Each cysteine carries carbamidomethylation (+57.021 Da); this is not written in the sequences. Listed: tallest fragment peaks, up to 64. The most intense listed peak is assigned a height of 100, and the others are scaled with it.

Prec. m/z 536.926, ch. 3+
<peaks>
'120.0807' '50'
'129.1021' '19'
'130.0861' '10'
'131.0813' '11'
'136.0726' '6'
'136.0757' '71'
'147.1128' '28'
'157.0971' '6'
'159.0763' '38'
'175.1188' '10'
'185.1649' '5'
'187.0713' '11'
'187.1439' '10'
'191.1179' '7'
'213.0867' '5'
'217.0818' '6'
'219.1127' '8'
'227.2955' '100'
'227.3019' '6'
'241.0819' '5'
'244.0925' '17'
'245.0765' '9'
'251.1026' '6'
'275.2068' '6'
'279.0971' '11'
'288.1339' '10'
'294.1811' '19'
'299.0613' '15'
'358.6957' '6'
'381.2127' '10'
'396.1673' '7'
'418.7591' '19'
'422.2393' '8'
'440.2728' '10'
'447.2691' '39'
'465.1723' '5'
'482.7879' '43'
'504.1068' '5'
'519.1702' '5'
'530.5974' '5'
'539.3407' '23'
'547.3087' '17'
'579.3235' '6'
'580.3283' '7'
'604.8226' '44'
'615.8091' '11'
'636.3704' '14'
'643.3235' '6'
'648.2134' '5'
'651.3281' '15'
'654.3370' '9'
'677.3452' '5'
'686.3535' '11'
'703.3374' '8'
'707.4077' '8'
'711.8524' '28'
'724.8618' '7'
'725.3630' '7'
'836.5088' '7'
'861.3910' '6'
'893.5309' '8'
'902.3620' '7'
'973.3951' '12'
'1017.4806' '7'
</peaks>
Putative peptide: DADSRNDQAVGVSFK
P(correct): 0.99
Mods: none
Backbone bonds with an ion: 7 of 14
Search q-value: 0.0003
Taxon: Homo sapiens
Fragment annotation:
120.0807 → imm. F
129.1021 → y1-H2O
130.0861 → y1-NH3
147.1128 → y1
159.0763 → a2
187.0713 → b2
294.1811 → y2
381.2127 → y3
636.3704 → y6
654.3370 → y12++
703.3374 → y13-NH3++
707.4077 → y7
711.8524 → y13++
902.3620 → b8
973.3951 → b9

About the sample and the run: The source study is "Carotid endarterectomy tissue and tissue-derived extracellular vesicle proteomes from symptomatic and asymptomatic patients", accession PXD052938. The specimen is from Homo sapiens. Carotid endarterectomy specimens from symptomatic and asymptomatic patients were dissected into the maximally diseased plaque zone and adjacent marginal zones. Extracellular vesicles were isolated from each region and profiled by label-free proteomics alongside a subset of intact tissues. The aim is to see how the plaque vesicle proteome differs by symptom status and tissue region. Protease: trypsin. Instrument = Orbitrap Exploris 480; fragmentation = HCD.